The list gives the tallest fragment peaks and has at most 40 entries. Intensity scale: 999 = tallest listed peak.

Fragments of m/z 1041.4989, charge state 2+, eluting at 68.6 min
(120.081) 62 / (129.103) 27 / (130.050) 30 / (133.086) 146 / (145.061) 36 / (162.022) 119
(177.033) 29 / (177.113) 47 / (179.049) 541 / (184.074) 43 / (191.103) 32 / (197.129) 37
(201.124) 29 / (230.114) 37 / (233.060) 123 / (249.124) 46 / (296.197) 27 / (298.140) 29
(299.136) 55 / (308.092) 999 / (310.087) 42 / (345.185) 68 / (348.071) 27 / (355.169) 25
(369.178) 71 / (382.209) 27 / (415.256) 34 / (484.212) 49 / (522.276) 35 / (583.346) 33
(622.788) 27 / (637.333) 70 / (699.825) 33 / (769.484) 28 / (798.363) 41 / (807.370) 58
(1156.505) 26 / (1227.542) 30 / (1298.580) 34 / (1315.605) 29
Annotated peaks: y2 at 191.103, b13++ at 622.788, b14 at 1315.605, b12-NH3 at 1156.505, b13-NH3 at 1227.542, b14-NH3 at 1298.580, b15-H2O++ at 699.825, b17-H2O++ at 807.370, imm. F at 120.081
Candidate sequences:
#1 QGQYVHTGSSGAAATQSLFTA [low, 60%]

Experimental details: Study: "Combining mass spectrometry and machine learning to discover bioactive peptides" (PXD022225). The sample under study is from Mus musculus. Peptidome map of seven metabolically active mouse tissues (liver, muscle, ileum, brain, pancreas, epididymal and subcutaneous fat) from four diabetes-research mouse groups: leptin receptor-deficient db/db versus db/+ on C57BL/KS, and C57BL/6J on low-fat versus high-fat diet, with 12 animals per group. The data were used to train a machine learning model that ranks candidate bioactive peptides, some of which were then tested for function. The peptides under study were measured in the absence of a protease digestion step. Tandem mass spectra were obtained by HCD.